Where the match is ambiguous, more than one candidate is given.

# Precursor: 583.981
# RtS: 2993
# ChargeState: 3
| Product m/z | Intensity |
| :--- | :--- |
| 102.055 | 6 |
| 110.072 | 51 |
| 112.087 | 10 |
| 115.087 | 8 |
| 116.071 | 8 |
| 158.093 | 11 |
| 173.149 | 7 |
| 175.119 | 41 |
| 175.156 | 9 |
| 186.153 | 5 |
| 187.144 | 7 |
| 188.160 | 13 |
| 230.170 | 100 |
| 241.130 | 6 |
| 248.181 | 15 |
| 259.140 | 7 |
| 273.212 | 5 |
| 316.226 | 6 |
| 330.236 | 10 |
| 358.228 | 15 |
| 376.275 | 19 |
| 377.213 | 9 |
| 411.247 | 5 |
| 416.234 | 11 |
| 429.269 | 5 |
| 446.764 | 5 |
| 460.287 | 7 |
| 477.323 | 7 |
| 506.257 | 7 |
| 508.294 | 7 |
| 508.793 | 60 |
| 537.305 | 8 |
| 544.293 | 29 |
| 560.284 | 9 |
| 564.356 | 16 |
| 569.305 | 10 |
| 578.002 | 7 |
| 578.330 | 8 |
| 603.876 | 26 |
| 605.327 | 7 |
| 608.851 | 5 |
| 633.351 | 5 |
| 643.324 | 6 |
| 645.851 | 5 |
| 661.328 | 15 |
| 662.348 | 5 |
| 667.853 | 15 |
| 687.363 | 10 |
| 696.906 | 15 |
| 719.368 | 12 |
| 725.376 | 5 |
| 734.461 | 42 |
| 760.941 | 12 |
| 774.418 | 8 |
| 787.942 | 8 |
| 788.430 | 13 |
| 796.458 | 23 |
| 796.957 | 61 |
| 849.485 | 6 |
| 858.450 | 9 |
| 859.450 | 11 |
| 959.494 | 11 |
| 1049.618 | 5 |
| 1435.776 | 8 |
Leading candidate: [+229.1629]-ADGSTITRNVETTR
ID confidence: 0.99
Calculated monoisotopic mass: 1748.9220 Da
Explained intensity: 34%
Backbone bonds with an ion: 10 of 13
Peak labels: 230.170: tag ion | 175.119: y1 | 667.853: y12 2+ | 661.328: b5 | 719.368: y6 | 959.494: y8-NH3 | 416.234: b2 | 158.093: y1-NH3 | 112.087: imm. R-NH3 | 687.363: b11 2+ | 377.213: y3 | 858.450: y7-NH3 | 560.284: b4 | 774.418: b6 | 506.257: y4 | 605.327: y5 | 259.140: y2-NH3 | 102.055: imm. E | 643.324: b5-H2O | 273.212: a1 | 725.376: y13 2+

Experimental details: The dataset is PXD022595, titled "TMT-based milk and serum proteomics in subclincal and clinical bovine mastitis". Sample organism: Bos taurus. The sample: material: serum. Proteins were cut into peptides with trypsin. Measurements were performed with Q Exactive as the instrument.